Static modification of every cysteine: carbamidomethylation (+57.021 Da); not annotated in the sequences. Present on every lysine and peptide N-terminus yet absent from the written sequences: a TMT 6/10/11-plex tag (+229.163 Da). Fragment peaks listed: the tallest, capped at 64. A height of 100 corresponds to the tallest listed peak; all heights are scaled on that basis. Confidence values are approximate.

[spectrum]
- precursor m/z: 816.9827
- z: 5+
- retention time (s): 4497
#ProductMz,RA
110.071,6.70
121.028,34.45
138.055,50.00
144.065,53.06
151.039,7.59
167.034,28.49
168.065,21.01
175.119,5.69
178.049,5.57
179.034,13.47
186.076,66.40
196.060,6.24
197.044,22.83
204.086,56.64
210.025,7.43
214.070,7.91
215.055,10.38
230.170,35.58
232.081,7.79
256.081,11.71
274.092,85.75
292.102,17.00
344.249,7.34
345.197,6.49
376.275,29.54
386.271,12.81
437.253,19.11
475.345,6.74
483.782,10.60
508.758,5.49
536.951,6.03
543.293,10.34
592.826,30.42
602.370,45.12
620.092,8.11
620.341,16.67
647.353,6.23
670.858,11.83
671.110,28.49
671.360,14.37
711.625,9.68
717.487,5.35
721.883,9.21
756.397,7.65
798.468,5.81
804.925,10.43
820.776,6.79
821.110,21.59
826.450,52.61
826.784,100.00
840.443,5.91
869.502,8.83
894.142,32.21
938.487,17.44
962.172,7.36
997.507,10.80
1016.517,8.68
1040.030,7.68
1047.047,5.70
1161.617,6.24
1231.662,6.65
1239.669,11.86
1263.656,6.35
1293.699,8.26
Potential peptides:
  RVPSEAPPTEVPDRDPEK plus O-linked sugar of composition HexNAc2Hex2NeuAc3 (+1603.551 Da), site not determined 0.90
Precursor neutral mass: 4079.877 Da
Annotated peaks: HexNAc fragment at 138.055, HexNAc fragment at 144.065, HexNAc-2H2O at 168.065, HexNAc-H2O at 186.076, HexNAc at 204.086, tag ion at 230.170, NeuAc-H2O at 274.092, NeuAc at 292.102, y1 at 376.275, b1 at 386.271, y5^2 at 437.253, b7^2 at 483.782, y12^3 at 536.951, y7^2 at 543.293, y8^2 at 592.826, y3 at 602.370, Y0^4 at 620.092, Y0^4+i at 620.341, b10^2 at 647.353, Y1^4 at 670.858, Y1^4+i at 671.110, Y1^4+2i at 671.360, y11^2 at 756.397, b5 at 798.468, y12^2 at 804.925, Y0^3 at 826.450, Y0^3+i at 826.784, y13^2 at 840.443, b6 at 869.502, Y1^3 at 894.142, b15^2 at 938.487, b10 at 1293.699

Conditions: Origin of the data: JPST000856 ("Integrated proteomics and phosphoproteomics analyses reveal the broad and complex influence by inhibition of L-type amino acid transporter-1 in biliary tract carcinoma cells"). The sample is from Homo sapiens. Sample conditions: strain: KKU-055; material: biliary tract cancer cells; extract: whole proteome. Digestion enzyme: trypsin. Acquisition instrument: Q Exactive.